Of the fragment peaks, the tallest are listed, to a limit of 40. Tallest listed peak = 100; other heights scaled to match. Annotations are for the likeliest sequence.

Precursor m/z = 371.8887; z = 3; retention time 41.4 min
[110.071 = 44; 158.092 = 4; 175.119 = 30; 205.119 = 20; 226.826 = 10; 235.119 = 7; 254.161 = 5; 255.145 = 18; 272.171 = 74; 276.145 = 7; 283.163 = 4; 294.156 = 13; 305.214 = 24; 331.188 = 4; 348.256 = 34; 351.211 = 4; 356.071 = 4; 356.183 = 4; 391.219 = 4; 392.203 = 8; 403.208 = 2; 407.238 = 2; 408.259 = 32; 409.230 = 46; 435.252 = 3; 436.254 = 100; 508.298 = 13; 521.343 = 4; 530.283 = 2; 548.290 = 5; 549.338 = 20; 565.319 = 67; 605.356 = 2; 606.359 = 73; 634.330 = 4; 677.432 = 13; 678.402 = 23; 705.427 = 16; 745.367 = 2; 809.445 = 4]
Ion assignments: {"y1": 175.12, "y2": 272.17, "y3": 409.23, "y3 2+": 205.12, "y4": 508.30, "y5": 565.32, "y5 2+": 283.16, "y6": 678.40, "b1": 436.25, "b2": 549.34, "b3": 606.36, "b4": 705.43, "y1-NH3": 158.09, "y2-H2O": 254.16, "y2-NH3": 255.15, "y3-H2O": 391.22, "y3-NH3": 392.20, "y5-NH3": 548.29, "y6-NH3 2+": 331.19, "a1": 408.26, "a2": 521.34, "a4": 677.43, "int HP": 235.12, "int GVH": 294.16, "int IGVH": 407.24, "immonium H": 110.07, "intact tag": 305.21}
Sequence: [TMTpro]-MIGVHPR [very high]
Modified residues: a TMTpro tag on the N-terminus; Chemical formula: C43[13C]7H85N13[15N]2O11S; Precursor error: -0.6 ppm; Matched intensity: 89%; Backbone bonds with an ion: 6 of 6; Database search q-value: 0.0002; Observed mass: 1112.644 Da; Residues the ladder does not order: none

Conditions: Protease used: trypsin. Instrument = Orbitrap Fusion Lumos.